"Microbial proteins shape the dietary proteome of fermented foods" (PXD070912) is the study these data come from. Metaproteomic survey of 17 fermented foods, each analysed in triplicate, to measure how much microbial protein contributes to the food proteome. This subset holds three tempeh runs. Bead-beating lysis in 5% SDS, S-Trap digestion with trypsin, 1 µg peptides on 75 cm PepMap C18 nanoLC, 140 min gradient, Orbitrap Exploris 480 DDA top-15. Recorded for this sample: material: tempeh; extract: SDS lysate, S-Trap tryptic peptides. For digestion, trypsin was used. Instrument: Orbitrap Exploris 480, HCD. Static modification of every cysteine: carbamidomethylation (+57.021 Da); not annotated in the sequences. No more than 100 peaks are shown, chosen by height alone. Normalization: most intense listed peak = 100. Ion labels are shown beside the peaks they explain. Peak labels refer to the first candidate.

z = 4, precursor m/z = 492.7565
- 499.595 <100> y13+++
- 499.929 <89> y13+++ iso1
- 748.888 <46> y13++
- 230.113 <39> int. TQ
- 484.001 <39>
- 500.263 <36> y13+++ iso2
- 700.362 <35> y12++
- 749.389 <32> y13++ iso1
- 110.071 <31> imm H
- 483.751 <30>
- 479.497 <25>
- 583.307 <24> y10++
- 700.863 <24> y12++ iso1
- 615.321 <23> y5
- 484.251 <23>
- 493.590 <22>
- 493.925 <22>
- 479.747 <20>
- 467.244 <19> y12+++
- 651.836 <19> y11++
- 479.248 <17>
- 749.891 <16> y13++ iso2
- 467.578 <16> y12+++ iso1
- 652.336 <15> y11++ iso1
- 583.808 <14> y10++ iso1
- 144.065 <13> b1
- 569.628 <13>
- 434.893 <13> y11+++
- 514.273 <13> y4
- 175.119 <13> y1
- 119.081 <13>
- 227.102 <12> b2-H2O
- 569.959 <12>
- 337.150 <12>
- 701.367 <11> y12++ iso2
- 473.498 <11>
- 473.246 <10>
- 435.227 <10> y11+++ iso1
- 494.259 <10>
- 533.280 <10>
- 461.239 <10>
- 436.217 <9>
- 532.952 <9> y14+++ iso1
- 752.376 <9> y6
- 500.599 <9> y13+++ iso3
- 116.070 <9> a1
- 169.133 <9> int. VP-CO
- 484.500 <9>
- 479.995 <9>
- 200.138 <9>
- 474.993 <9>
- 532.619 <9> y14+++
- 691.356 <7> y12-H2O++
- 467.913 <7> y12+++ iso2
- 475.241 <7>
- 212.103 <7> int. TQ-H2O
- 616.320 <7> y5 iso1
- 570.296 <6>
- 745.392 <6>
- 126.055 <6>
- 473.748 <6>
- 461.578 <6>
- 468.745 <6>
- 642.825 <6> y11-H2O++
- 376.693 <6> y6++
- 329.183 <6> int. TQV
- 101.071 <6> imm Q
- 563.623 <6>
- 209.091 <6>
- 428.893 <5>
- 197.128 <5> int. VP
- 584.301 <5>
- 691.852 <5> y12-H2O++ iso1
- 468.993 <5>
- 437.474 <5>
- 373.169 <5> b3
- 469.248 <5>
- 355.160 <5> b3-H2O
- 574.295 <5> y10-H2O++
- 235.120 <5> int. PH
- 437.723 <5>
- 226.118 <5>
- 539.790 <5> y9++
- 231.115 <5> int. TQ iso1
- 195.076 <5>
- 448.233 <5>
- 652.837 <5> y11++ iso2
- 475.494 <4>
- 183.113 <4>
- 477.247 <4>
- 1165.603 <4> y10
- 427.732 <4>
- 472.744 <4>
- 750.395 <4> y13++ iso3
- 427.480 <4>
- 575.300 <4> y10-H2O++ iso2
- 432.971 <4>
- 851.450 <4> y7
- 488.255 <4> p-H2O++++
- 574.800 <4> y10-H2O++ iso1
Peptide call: (+42.01)-TTQVPPHSVQVHTTTHR (99%)
Modifications: acetylation on the N-terminus; Precursor mass error: -0.2 ppm; Backbone bonds with an ion: 12 of 16; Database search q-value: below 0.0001; Measured neutral mass: 1966.997 Da; Order taken from the database: T2-Q3, V9-Q10, T14-H16